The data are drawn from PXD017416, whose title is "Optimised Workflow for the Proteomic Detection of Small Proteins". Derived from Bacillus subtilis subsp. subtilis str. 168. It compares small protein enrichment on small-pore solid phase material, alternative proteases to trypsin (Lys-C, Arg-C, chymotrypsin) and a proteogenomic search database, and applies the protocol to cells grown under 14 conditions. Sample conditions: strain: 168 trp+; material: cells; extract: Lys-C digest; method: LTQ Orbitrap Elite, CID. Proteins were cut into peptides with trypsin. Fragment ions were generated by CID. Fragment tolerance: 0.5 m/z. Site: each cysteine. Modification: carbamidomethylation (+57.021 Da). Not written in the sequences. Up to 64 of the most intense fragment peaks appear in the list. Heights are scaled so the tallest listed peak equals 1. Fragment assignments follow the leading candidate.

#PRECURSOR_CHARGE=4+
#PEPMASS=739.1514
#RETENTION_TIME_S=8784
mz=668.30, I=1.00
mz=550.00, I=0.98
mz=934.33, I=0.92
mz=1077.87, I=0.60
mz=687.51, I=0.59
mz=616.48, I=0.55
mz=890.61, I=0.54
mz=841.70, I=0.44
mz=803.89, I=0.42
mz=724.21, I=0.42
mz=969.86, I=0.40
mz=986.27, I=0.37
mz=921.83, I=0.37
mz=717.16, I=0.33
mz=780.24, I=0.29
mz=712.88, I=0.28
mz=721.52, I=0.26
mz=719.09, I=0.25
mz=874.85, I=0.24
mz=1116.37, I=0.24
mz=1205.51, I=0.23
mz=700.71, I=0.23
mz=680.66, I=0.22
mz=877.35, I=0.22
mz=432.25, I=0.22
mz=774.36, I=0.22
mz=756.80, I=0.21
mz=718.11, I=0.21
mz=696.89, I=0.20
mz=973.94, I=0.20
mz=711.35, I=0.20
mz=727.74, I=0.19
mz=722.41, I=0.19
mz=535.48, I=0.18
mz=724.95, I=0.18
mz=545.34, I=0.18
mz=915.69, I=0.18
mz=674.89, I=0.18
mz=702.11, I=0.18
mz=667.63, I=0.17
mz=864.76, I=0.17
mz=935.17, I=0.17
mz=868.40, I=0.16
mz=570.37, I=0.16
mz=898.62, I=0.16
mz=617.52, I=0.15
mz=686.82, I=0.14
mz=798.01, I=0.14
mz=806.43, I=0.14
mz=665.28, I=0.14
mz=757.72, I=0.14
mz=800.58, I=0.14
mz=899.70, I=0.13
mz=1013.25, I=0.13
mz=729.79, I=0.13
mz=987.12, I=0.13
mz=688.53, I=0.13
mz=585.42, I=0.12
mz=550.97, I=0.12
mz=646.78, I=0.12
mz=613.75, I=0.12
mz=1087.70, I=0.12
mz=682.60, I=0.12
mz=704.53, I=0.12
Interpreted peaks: 432.25 is y4 | 545.34 is y5 +L | 616.48 is y6 +A | 687.51 is y7 +A | 800.58 is y8 +I | 915.69 is y9 +D | 1087.70 is y11 +AT | 724.21 is y14 2+ +CSI | 711.35 is b6 | 934.33 is b16 2+ | 969.86 is b17 2+ +A | 1077.87 is b19 2+ +TD | 1205.51 is b22 2+ +IAA | 803.89 is b22 3+ | 841.70 is b23 3+ +L | 806.43 is b7-H2O | 570.37 is b10 2+ or a5 | 617.52 is y6 iso1 | 688.53 is y7 iso1
Peptide matches: {"TNRLIIIDEANPRCSIATDIAALVADK": "low", "TNRLIIIDEANPRCSIATDIAAIVADK": "low"}
The I/L forms fit the peaks equally well.
Observed mass: 2952.576 Da